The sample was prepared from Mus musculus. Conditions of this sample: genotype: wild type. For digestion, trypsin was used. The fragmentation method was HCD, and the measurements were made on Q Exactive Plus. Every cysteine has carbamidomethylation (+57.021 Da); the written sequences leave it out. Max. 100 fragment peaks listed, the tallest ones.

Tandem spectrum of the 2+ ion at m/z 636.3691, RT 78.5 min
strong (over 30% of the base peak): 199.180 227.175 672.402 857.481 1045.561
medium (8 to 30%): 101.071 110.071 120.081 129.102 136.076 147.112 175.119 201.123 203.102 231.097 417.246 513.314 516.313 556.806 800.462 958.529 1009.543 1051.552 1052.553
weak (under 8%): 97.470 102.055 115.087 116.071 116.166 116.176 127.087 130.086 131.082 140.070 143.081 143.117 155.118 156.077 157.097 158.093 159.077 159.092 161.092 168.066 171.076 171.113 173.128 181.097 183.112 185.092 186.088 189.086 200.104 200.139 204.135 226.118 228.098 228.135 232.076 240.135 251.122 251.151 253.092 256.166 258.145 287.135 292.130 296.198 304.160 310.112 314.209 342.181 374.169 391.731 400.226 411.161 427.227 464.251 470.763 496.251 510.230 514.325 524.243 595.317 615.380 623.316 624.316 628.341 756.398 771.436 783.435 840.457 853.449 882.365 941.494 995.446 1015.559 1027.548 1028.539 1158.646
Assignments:
* 175.12 = y1 +R
* 304.16 = y2 +E
* 417.25 = y3 +L
* 516.31 = y4 +V
* 615.38 = y5 +V
* 672.40 = y6 +G
* 800.46 = y7 +Q
* 857.48 = y8 +G
* 958.53 = y9 +T
* 1045.56 = y10 +S
* 1158.65 = y11 +L
* 227.18 = b2 +LL
* 314.21 = b3 +S
* 158.09 = y1-NH3
* 287.14 = y2-NH3
* 783.44 = y7-NH3
* 391.73 = y7-H2O^2
* 840.46 = y8-NH3
* 470.76 = y9-H2O^2
* 1027.55 = y10-H2O
* 1028.54 = y10-NH3
* 296.20 = b3-H2O
* 199.18 = a2
* 129.10 = internal GV-CO
* 131.08 = internal TG-CO
* 157.10 = internal GV
* 159.08 = internal TG
* 161.09 = internal ST-CO
* 171.08 = internal ST-H2O
* 173.13 = internal LS-CO
* 183.11 = internal LS-H2O
* 186.09 = internal GQ
* 189.09 = internal ST
* 201.12 = internal LS
* 256.17 = internal GVV
* 374.17 = internal STGQ
* 101.07 = immonium Q
* 102.06 = immonium E
Likeliest peptide: LLSTGQGVVLER (prob. 99%)
Chemical formula: C55H98N16O18 | Precursor error: -0.7 ppm | Explained intensity: 62% | Bonds covered: 11 of 11 | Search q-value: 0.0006 | From protein: NADH dehydrogenase [ubiquinone] 1 alpha subcomplex subunit 10, mitochondrial (Ndufa10, Q99LC3) | Location: 150-161 | Measured neutral mass: 1270.724 Da | Peptide ends: one end was not made by the enzyme | Order taken from the database: none